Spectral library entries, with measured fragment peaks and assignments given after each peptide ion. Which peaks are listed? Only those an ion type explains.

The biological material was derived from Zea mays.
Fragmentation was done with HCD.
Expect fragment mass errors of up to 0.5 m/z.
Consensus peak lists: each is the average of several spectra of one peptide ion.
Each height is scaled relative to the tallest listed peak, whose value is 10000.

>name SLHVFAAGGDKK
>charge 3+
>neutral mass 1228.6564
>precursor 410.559
147.15; 2640 y1,
173.19; 4809 a2,
219.14; 2181 b4²⁺,
257.24; 1252 y2-H2O,
275.26; 6093 y2,
320.26; 3312 b3-H2O,
338.31; 10000 b3,
437.35; 5420 b4,
447.33; 2422 y4,
504.41; 8838 y5,
505.35; 1221 y5 13C,
556.39; 2106 a5,
575.42; 4132 y6,
584.42; 3945 b5,
627.49; 1213 a6,
646.45; 1559 y7,
655.46; 3114 b6,
793.55; 1433 y8
How sure: 99%

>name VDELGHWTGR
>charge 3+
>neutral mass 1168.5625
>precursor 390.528
158.09; 1075 y1-NH3,
159.11; 1108 W immonium,
167.12; 1930 y3²⁺,
175.12; 2333 y1,
187.16; 1354 a2,
197.17; 825 b2-H2O,
215.15; 2571 b2,
232.19; 1393 y2,
315.26; 1439 y3-H2O,
328.61; 2761 y5²⁺,
333.26; 3972 y3,
357.18; 1327 y6²⁺,
502.33; 1099 y4-NH3,
519.30; 10000 y4,
520.30; 3140 y4 13C,
656.38; 2051 y5,
713.44; 5781 y6,
714.40; 2676 y6 13C,
826.57; 1423 y7
How sure: 99%

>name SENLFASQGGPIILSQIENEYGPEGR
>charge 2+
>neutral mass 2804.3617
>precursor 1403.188
175.20; 1449 y1,
199.13; 1443 b2-H2O,
217.14; 1738 b2,
232.10; 2673 y2,
331.21; 2974 b3,
444.23; 3376 b4,
458.24; 3340 y4,
515.31; 10000 y5,
516.33; 1622 y5 13C,
591.40; 1538 b5,
644.39; 1526 b6-H2O,
662.38; 1691 b6,
678.46; 5757 y6,
679.41; 2135 y6 13C,
921.50; 4026 y8,
922.57; 1633 y8 13C,
991.60; 1514 b10,
1050.56; 4324 y9,
1051.43; 2156 y9 13C,
1163.57; 2876 y10,
1164.63; 1799 y10 13C,
1291.78; 1643 y11,
1378.78; 5801 y12,
1379.78; 6191 y12 13C,
1491.74; 7148 y13,
1492.81; 6494 y13 13C,
1604.89; 2966 y14,
1605.84; 2939 y14 13C,
1814.92; 1919 y16,
1928.93; 2988 y18,
1929.89; 2303 y18 13C
How sure: 99%